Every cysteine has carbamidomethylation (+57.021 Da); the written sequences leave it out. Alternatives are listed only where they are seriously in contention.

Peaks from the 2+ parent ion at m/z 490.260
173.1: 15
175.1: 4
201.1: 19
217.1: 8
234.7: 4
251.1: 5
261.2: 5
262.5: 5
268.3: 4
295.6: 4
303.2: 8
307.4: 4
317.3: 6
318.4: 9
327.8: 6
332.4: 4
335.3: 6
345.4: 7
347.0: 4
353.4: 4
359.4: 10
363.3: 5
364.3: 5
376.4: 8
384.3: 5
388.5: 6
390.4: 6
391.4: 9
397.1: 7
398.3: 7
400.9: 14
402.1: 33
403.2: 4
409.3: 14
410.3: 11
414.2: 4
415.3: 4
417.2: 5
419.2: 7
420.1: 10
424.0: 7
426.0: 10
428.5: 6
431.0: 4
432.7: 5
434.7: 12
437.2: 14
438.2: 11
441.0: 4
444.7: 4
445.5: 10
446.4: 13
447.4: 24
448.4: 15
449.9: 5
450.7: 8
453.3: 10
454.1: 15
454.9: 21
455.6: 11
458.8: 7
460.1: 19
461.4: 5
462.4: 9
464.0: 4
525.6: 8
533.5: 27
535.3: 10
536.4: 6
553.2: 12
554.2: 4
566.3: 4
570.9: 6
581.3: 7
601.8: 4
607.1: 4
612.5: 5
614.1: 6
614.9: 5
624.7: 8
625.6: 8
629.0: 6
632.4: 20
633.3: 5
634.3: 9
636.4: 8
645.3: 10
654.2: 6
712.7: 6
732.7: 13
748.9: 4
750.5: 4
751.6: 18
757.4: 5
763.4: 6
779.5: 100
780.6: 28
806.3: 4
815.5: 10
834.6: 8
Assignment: AEFVSK[Acetyl]EK 80%; alternatively AEFVSKEK[Acetyl] 15%
Observed mass: 978.505 Da
Peak identities for the leading candidate: 779.5 = y(6)+, 780.6 = y(6)+ M+1, 533.5 = y(4)+, 447.4 = b(4)+, 454.9 = y(7)++, 632.4 = y(5)+, 201.1 = b(2)+, 173.1 = a(2)+, 446.4 = y(3)+, 815.5 = b(7)-H2O+, 633.3 = y(5)+ M+1

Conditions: The specimen is from Oryza sativa. Instrument for these spectra: LTQ Orbitrap Velos. Fragments were measured at unit resolution, so match them within 0.5 m/z.